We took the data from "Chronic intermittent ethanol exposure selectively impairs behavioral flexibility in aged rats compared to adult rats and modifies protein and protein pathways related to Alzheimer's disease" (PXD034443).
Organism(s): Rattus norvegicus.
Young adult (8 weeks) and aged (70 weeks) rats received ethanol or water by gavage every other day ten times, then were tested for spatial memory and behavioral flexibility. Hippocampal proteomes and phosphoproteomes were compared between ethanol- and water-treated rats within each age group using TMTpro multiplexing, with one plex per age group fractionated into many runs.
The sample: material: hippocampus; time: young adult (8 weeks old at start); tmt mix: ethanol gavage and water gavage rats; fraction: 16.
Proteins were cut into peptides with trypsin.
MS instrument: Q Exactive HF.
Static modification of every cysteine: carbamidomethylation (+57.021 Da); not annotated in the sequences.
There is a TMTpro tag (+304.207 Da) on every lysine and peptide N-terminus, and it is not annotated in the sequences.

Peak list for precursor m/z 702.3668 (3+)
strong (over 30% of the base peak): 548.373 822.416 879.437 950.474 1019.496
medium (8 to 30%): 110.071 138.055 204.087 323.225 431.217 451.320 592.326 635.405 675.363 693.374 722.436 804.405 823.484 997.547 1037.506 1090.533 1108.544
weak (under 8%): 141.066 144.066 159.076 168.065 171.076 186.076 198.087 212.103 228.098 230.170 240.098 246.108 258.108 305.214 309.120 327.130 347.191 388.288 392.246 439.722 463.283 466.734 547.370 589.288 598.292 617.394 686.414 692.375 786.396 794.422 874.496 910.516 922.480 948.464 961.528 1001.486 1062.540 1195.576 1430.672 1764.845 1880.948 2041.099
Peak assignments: 451.320 y1; 548.373 y2; 635.405 y3; 722.436 y4; 823.484 y5; 910.516 y6; 997.547 y7; 392.246 b1; 463.283 b2; 592.326 b3; 693.374 b4; 822.416 b5; 879.437 b6; 950.474 b7; 1037.506 b8; 1108.544 b9; 1195.576 b10; 617.394 y3-H2O; 675.363 b4-H2O; 804.405 b5-H2O; 1019.496 b8-H2O; 1090.533 b9-H2O; 794.422 a5; 922.480 a7; 141.066 internal AS-H2O; 159.076 internal AS; 228.098 internal SAS-H2O; 240.098 internal EGA-H2O; 246.108 internal SAS; 258.108 internal EGA; 305.214 intact tag
First choice: SAETEGASASSTSSPK
Match confidence: secure, 99%
Elemental formula: C74[13C]14H147N19[15N]4O35
Calculated mass: 2104.0781 Da
Error: +0.2 ppm
Explained intensity: 76%
Cleavages seen: 15 of 15
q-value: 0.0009
Taxon: Rattus norvegicus
Observed mass: 2104.079 Da
Residues whose order the peaks leave open: none